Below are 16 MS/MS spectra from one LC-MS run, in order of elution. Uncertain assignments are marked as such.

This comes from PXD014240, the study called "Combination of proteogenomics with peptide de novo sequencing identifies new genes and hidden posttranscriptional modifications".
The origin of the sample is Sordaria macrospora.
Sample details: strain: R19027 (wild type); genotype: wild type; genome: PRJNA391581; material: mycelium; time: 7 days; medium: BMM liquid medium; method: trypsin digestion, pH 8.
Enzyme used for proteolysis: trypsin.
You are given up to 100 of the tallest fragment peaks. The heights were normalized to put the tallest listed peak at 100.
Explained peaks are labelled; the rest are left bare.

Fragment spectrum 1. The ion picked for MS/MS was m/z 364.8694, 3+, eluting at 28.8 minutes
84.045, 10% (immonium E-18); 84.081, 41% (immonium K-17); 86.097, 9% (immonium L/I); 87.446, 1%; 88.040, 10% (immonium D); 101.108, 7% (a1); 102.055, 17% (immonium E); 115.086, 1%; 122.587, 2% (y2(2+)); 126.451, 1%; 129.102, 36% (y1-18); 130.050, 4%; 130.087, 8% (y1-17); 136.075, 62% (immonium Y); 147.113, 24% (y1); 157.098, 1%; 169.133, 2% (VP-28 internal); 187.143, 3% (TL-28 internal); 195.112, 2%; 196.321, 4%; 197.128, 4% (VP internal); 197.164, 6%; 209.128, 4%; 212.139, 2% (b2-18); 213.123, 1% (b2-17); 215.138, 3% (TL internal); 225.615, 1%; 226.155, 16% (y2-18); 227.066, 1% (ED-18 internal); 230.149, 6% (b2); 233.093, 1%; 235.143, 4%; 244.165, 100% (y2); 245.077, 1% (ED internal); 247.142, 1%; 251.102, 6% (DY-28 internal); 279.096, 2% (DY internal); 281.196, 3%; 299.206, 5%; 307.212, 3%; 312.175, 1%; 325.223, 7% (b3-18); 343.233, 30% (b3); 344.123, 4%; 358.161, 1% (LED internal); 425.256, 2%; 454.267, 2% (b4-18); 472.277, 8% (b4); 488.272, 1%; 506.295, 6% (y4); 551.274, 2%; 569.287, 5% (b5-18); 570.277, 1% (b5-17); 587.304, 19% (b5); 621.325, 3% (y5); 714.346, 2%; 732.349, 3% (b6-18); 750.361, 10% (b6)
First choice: KTLEDYVPK
Estimated probability: 99%
Mods: none
Elemental formula: C50H81N11O16
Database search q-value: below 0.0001
Species: Sordaria macrospora
Stretches of unproven order: K1-T2

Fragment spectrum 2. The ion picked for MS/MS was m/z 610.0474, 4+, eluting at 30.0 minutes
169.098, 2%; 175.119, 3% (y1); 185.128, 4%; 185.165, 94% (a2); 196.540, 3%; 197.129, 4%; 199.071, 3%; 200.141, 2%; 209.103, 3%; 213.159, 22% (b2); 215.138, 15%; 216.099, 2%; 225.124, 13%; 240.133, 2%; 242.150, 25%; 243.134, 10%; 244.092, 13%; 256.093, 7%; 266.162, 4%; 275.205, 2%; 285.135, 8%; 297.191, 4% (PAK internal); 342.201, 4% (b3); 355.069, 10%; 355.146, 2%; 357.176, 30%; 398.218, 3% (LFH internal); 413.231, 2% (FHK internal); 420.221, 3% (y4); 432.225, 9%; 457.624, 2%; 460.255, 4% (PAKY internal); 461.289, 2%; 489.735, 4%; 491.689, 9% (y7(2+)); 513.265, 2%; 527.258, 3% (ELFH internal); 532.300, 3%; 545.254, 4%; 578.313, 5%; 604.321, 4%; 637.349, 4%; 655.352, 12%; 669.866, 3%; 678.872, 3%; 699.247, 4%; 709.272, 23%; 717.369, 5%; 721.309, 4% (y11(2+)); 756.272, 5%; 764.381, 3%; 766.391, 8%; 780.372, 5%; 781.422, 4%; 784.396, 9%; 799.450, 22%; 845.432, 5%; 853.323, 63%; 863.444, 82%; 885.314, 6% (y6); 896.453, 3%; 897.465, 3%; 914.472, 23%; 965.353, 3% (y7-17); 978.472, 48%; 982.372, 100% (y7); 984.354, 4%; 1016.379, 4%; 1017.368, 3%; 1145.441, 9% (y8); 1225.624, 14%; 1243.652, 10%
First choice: VIELFHKEPAKYPGC[+305.0682]SGTR
Estimated probability: 40%

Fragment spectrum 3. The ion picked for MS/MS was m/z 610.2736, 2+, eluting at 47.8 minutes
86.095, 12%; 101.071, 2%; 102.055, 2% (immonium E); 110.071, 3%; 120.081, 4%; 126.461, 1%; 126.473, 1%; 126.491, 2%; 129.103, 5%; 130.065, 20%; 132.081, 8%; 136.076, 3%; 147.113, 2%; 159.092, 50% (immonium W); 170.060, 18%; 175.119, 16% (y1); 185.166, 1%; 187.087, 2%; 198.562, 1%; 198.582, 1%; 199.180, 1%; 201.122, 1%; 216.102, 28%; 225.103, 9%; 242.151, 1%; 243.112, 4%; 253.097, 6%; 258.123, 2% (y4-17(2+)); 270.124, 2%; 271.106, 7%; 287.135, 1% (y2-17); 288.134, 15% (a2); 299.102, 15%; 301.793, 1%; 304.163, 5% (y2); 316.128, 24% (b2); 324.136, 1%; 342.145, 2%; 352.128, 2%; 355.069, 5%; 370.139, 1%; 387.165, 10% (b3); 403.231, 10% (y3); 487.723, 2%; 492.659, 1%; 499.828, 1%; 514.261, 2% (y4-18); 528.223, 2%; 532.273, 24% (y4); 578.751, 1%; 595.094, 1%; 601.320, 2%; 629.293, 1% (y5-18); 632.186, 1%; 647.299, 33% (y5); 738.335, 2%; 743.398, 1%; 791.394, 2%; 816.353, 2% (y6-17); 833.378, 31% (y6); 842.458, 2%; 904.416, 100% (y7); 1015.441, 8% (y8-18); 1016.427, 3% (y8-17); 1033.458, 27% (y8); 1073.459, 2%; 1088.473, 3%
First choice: WEAWDEVER
Estimated probability: 99%
Mods: none
Elemental formula: C55H74N14O18
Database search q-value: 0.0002
Species: Sordaria macrospora
Stretches of unproven order: none

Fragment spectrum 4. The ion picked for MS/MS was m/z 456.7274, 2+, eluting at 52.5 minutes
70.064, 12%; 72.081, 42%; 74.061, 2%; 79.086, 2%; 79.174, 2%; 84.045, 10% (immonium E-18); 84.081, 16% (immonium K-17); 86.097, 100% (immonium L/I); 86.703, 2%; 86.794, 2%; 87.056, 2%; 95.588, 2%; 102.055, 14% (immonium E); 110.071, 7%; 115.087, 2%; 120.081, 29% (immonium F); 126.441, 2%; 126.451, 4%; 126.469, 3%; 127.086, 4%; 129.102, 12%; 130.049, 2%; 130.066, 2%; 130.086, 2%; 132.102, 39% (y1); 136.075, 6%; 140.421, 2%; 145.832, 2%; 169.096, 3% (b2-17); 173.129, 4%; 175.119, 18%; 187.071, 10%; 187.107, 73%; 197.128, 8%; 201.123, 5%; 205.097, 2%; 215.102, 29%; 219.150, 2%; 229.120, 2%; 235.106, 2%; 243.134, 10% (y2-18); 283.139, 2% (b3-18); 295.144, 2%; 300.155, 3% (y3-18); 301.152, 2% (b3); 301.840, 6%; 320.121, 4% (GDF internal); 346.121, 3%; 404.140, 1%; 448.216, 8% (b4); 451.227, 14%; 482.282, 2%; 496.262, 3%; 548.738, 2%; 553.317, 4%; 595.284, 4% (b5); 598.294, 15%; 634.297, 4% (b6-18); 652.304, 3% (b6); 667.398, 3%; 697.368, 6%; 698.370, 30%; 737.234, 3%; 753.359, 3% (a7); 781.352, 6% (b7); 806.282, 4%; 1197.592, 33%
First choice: KGDFFGEL
Estimated probability: 98%
Mods: none
Elemental formula: C43H61N9O13
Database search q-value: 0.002
Species: Sordaria macrospora
Stretches of unproven order: K1-D3

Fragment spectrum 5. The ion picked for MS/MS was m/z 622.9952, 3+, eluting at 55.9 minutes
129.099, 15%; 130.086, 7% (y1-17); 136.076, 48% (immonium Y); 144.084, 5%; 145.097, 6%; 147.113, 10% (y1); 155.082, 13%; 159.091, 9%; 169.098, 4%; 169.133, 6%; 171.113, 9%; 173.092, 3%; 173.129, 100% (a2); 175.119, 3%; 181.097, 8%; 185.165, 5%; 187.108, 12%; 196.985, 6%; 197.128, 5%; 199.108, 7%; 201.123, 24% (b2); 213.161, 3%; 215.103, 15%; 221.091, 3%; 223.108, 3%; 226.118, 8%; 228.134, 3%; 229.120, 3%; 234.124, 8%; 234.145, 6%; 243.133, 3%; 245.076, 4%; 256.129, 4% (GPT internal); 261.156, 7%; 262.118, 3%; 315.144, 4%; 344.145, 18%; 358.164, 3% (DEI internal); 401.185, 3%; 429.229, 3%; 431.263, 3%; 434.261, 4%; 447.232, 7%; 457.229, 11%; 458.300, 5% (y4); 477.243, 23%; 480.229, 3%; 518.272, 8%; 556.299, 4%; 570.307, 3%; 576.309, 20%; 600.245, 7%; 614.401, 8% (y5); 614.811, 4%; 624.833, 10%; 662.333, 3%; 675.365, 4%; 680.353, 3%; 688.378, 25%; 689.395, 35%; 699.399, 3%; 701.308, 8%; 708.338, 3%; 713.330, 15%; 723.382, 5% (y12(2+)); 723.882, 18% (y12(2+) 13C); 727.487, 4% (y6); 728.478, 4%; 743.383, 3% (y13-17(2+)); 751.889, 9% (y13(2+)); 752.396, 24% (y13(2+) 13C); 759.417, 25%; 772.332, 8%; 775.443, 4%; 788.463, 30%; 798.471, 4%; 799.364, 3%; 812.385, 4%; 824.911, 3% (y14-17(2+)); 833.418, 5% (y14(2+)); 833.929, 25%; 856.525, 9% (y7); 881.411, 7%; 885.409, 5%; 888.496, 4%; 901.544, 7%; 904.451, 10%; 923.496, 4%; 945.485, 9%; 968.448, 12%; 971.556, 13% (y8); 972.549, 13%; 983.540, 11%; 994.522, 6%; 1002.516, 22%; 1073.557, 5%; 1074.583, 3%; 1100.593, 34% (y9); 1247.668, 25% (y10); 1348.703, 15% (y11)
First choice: SIYGPTFEDEIRPTLK at M+1
Estimated probability: 99%
Mods: none
Elemental formula: C85H132N20O27
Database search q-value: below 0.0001
Species: Sordaria macrospora
Stretches of unproven order: S1-I2, P13-L15

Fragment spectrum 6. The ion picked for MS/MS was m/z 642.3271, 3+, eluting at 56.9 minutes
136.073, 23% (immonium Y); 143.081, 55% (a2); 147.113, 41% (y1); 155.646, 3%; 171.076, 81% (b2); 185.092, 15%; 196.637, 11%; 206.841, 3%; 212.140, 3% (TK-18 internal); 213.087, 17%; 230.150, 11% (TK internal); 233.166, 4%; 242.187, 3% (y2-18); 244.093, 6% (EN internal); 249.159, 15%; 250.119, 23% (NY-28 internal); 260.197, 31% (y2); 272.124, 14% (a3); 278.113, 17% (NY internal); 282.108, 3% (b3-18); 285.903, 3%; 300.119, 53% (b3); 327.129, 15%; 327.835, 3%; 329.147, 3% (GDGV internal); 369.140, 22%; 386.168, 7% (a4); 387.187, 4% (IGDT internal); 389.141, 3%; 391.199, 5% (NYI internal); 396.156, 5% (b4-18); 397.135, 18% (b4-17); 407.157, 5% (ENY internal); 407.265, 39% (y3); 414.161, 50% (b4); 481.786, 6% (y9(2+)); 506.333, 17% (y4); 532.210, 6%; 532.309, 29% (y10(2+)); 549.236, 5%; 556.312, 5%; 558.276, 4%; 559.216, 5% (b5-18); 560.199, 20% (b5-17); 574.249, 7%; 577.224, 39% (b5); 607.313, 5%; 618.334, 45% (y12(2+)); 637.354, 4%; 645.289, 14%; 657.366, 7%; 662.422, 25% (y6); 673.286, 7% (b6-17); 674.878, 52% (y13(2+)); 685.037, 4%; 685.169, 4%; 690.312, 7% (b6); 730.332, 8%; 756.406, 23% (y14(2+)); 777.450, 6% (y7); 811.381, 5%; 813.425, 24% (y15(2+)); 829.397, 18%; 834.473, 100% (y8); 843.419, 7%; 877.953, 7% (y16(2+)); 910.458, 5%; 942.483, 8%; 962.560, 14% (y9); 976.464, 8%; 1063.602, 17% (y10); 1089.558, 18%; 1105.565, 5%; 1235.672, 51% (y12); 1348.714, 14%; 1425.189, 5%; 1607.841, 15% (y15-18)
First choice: [+26.0157]-SGENYIGDTKGDGVVFLK
Estimated probability: 70%

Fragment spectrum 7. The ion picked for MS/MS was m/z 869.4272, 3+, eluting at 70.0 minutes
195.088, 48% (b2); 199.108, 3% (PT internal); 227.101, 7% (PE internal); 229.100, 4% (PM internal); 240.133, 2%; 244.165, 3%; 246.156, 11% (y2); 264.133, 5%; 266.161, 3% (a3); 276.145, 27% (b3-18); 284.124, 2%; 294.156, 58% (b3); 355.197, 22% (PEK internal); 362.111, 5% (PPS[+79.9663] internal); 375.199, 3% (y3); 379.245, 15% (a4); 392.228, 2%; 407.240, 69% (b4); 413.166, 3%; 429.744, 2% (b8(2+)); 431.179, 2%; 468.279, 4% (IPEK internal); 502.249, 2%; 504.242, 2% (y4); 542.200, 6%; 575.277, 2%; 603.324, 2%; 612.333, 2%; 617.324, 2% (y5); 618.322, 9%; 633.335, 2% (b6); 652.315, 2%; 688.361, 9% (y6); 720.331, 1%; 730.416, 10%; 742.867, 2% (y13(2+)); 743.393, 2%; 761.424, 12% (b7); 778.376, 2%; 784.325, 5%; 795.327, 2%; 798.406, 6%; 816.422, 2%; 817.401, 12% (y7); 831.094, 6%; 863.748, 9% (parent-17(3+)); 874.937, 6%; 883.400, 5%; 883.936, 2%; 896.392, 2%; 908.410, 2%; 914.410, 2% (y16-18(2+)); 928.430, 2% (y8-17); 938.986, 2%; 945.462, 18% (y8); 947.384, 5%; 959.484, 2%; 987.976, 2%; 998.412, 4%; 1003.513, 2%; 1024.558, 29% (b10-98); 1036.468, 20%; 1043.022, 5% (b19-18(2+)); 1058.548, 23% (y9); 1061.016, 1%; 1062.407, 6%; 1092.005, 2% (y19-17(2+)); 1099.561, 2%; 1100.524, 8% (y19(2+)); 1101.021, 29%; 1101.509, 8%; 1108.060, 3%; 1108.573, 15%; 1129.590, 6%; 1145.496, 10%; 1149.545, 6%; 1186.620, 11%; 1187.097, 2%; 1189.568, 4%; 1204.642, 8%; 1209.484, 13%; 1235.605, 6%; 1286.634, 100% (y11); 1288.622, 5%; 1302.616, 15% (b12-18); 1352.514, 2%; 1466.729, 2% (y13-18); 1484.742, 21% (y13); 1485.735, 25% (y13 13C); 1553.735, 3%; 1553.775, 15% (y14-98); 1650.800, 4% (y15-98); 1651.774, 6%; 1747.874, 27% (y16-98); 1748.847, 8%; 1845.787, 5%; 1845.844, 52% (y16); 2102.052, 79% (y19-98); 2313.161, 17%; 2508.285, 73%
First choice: HGVIPEKPPS[+79.9663]PTPMIQEAIEEAR
Estimated probability: 95%
Mods: phosphorylation on S10
Elemental formula: C111H181N30O38PS
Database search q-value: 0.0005
Species: Sordaria macrospora
Stretches of unproven order: H1-G2, P5-E6, P9-S10, P11-T12, P13-M14, A22-R23

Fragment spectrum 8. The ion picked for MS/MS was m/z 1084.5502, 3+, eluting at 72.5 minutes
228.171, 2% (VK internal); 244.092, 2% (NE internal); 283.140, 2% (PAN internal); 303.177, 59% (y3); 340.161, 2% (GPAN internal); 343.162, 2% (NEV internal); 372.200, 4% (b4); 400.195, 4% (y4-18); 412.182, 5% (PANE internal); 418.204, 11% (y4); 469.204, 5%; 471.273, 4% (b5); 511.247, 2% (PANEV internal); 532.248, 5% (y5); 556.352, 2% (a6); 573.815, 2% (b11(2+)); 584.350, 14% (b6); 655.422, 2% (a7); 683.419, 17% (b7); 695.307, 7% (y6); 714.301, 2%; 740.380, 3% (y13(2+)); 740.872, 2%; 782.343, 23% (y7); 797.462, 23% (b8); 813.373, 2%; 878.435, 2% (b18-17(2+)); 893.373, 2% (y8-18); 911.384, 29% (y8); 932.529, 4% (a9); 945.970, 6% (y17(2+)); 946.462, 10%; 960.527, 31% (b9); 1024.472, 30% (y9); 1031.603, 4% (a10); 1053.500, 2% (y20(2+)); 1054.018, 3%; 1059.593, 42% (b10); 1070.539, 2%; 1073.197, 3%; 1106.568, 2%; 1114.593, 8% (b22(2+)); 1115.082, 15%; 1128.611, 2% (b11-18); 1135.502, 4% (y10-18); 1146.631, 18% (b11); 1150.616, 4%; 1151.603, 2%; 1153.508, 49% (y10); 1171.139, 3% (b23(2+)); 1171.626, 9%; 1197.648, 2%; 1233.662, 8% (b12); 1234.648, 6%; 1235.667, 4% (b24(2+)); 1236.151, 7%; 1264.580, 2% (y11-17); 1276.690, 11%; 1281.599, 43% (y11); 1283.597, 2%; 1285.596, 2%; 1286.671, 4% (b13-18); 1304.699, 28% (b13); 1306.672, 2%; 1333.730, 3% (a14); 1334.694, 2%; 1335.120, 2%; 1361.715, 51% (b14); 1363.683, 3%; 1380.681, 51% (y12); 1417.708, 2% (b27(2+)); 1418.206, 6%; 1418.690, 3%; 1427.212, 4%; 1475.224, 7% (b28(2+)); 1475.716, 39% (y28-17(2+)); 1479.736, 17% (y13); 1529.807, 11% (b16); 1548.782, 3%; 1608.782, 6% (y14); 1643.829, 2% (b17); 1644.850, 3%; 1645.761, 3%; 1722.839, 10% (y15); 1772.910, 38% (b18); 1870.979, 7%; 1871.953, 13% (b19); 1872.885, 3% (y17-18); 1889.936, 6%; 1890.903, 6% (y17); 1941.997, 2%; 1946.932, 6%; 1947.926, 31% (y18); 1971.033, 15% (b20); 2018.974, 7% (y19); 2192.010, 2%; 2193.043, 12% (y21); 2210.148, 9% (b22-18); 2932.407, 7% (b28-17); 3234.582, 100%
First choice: RGASVIVNYVSSAGPANEVVKEIESYNN[+0.9840]GAR
Estimated probability: 99%
Mods: deamidation on N28
Elemental formula: C139H223N41O49
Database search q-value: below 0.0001
Species: Sordaria macrospora
Stretches of unproven order: R1-S4, P15-A16, G29-R31

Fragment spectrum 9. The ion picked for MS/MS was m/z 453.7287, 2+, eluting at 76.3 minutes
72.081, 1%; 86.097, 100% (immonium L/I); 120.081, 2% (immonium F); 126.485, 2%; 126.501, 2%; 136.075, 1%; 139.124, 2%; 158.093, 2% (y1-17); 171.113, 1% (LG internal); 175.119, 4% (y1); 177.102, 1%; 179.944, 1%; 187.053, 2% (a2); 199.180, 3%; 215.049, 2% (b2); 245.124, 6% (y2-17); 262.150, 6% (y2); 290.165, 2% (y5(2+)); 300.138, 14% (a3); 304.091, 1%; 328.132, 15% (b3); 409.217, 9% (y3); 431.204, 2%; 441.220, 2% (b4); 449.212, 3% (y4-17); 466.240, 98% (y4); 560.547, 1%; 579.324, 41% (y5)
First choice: C[+39.9949]AILGFSR
Estimated probability: 75%

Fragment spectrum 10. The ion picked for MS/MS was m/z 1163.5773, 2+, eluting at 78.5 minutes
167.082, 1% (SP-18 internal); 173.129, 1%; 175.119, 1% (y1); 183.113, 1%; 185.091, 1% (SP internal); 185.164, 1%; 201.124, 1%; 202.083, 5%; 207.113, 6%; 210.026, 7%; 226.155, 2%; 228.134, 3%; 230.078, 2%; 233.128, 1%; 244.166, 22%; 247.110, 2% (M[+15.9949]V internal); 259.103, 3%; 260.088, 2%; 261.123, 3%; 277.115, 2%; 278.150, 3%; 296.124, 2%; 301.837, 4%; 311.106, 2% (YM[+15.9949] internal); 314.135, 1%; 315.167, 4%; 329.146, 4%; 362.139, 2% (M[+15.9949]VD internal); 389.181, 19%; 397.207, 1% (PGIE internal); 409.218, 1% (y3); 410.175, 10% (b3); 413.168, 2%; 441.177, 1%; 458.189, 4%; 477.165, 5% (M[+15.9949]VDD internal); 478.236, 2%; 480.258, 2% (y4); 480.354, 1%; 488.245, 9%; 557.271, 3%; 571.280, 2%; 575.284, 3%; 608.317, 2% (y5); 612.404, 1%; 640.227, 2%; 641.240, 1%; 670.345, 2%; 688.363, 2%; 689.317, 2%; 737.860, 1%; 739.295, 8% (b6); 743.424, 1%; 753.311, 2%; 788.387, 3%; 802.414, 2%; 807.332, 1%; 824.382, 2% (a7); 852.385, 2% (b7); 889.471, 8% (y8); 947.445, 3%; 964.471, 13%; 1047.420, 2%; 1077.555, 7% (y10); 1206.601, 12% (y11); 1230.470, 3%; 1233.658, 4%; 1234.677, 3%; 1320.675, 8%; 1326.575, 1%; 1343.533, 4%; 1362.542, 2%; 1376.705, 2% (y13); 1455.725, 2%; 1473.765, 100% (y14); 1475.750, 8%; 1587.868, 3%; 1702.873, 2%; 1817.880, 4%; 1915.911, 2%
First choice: VYM[+15.9949]VDDIPGIETSPLAQAYAR at M+1
Estimated probability: 99%
Mods: oxidation on M3
Elemental formula: C103H161N25O34S
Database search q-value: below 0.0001
Species: Sordaria macrospora
Stretches of unproven order: V1-M3, V4-D6, G9-I10, T12-S13, P14-A16, Y19-A20

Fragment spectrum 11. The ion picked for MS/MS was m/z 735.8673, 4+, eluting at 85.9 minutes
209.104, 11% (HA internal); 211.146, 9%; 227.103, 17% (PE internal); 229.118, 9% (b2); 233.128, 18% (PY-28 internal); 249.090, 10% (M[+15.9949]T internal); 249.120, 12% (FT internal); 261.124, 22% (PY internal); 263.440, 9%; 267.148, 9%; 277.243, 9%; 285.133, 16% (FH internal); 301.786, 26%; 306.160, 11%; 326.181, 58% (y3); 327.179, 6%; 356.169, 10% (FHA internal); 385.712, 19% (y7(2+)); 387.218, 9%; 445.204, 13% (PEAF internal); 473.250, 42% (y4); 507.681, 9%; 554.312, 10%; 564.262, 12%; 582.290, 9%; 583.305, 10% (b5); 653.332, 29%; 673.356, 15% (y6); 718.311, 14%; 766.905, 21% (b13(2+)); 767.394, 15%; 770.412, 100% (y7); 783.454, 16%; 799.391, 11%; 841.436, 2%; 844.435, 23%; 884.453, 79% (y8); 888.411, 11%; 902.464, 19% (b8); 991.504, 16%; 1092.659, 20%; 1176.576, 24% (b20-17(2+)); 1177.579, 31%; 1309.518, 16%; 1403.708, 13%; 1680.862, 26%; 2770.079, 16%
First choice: DLKPEAFTKPYLEFM[+15.9949]TENPTVFHAV
Estimated probability: 90%
Mods: oxidation on M15
Elemental formula: C137H202N30O40S
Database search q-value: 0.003
Species: Sordaria macrospora
Stretches of unproven order: D1-L2, K3-E5, A6-T8, K9-E13, F14-E17, T20-V21, H23-V25

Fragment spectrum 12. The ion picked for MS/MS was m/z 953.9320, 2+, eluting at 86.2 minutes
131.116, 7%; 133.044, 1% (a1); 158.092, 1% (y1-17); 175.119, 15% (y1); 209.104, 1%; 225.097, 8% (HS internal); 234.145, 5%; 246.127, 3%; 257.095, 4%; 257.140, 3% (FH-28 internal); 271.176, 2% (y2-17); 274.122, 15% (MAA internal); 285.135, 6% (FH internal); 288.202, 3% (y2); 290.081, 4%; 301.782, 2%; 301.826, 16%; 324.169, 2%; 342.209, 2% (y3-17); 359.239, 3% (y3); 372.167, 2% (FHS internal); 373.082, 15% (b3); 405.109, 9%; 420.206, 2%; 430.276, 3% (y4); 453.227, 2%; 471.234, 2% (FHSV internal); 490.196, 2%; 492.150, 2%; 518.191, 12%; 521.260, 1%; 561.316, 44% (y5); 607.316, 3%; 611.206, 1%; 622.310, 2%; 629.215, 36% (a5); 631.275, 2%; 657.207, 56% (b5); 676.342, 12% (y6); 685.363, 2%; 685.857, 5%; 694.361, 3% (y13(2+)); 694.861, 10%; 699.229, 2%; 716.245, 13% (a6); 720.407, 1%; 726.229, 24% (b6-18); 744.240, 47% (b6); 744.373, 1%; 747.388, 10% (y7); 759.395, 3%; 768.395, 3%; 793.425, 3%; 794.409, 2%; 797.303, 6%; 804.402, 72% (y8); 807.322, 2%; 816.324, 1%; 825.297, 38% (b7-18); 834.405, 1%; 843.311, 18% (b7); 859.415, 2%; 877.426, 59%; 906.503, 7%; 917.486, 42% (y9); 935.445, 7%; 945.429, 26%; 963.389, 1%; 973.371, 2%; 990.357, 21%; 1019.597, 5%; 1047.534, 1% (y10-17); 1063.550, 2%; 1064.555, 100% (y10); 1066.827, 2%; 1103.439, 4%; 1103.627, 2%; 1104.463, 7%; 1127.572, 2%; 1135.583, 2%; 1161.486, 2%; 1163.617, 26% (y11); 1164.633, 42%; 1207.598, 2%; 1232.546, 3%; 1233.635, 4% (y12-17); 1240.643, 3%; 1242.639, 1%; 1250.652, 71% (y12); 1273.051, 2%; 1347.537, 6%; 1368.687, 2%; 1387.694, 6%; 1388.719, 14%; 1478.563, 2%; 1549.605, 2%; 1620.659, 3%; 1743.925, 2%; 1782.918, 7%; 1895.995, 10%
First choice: C[+57.0215]N[-17.0265]DFHSVFLGADMAALR
Estimated probability: 75%

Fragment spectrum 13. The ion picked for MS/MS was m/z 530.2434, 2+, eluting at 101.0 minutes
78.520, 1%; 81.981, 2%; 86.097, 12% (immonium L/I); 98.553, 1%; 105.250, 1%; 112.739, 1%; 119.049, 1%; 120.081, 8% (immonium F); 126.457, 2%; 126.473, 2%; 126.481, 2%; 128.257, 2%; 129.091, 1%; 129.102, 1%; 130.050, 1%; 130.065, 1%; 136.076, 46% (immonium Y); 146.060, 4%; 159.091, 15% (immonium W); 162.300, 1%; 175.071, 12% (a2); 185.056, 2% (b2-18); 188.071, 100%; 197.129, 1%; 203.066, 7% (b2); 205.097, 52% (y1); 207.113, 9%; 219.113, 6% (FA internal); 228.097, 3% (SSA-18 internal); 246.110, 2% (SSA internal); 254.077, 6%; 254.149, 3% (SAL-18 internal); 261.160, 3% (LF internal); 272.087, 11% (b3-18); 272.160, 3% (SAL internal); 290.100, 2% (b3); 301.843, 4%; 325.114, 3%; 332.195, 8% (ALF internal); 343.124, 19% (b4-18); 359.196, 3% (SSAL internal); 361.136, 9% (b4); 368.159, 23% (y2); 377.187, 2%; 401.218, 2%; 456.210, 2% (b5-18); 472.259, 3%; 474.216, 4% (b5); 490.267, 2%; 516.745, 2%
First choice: DSSALFAYW
Estimated probability: 99%
Mods: none
Elemental formula: C51H66N10O15
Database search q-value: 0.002
Species: Sordaria macrospora
Stretches of unproven order: D1-S2, F6-A7

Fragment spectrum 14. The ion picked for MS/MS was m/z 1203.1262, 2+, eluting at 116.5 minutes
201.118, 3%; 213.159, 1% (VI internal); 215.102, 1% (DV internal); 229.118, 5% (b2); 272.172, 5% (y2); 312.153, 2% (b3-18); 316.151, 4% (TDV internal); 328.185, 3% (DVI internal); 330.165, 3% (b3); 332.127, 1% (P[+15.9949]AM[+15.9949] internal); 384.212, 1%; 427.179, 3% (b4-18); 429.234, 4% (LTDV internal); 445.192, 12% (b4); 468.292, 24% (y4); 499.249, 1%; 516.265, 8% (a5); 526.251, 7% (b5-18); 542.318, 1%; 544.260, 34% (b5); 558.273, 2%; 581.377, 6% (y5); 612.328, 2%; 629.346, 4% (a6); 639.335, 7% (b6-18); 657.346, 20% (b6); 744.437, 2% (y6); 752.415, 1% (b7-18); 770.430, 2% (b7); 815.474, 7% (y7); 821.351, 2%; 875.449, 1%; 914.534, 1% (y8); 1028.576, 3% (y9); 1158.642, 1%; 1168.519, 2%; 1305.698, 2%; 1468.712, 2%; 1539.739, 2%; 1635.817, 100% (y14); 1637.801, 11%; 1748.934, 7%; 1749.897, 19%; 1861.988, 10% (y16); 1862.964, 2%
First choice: DLTDVIIP[+15.9949]AM[+15.9949]FENVAYIPVPR
Estimated probability: 70%

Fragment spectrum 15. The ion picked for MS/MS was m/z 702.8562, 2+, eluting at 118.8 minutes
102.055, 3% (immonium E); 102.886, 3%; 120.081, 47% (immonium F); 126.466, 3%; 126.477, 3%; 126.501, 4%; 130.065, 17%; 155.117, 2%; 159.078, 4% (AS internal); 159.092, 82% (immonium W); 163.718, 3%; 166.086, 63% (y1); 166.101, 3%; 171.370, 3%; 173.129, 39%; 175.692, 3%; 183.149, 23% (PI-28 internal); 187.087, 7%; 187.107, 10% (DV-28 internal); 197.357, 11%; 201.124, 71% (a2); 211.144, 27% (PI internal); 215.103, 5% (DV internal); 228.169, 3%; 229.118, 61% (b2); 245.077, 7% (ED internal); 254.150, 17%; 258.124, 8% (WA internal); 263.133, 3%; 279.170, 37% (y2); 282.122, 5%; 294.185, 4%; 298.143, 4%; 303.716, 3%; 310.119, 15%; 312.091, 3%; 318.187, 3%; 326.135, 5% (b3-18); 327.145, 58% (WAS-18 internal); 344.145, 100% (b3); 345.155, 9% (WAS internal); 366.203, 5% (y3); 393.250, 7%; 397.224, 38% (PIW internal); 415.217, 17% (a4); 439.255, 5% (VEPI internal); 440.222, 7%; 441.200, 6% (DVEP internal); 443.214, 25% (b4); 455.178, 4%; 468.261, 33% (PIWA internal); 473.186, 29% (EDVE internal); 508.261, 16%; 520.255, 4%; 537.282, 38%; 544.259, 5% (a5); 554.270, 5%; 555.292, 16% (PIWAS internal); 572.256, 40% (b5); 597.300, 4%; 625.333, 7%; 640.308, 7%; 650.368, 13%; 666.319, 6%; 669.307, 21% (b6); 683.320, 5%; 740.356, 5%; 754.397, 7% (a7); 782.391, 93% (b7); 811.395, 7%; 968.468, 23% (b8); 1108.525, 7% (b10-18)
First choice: VEDVEPIWASLF
Estimated probability: 99%
Mods: none
Elemental formula: C67H97N13O20
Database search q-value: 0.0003
Species: Sordaria macrospora
Stretches of unproven order: V1-E2

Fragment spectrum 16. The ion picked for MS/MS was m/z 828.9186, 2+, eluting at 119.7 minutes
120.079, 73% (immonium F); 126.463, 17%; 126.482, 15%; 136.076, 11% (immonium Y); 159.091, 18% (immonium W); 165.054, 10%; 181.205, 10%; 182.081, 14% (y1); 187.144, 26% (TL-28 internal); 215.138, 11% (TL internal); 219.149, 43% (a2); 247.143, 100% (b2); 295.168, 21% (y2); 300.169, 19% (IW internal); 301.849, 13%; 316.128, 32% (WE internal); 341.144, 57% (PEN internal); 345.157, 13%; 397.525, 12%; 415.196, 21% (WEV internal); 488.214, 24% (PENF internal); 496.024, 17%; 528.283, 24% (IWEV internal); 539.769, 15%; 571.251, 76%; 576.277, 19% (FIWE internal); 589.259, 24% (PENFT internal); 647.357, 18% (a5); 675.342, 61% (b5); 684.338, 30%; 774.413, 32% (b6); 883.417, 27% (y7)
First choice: VFIWEVPENFTLY
Estimated probability: 85%
Mods: none
Elemental formula: C83H113N15O21
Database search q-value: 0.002
Species: Sordaria macrospora
Stretches of unproven order: V1-F2, I3-E5, P7-T11